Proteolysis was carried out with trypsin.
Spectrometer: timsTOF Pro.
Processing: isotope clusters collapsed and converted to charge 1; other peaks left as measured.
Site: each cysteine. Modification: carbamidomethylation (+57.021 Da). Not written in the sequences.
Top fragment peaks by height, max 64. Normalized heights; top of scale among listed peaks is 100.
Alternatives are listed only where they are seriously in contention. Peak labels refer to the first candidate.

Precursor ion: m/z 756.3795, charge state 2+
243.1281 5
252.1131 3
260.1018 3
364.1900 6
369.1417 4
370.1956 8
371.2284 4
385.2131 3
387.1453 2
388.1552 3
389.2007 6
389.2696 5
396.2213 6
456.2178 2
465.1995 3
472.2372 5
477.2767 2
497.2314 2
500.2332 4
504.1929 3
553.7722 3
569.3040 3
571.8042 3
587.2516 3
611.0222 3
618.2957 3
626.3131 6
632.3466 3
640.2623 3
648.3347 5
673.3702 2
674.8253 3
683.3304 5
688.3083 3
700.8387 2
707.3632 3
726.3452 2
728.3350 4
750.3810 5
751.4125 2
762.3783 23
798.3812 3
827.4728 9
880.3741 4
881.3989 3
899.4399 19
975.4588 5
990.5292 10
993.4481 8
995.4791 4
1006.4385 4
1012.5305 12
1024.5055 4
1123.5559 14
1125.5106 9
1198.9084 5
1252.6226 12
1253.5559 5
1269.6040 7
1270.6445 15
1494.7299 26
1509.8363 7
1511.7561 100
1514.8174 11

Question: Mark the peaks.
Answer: 648.3347: y5; 762.3783: y6 +N; 899.4399: y7 +H; 1012.5305: y8 +L; 1269.6040: y10 +EQ; 500.2332: b4; 750.3810: b6 +LH; 993.4481: b8 +NE; 497.2314: b8^2; 683.3304: b11^2 +MQL; 371.2284: y3-17; 995.4791: y8-17; 1123.5559: y9-17; 1252.6226: y10-17; 626.3131: y10-18^2; 975.4588: b8-18; 674.8253: b11-17^2; 472.2372: a4; 1511.7561: precursor

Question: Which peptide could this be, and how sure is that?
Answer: LEEQLHNEMQLK, very high, 99%

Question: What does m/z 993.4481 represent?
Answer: The signal at m/z 993.4481 is annotated b8: the first 8 residues (LEEQLHNE), charge 1+.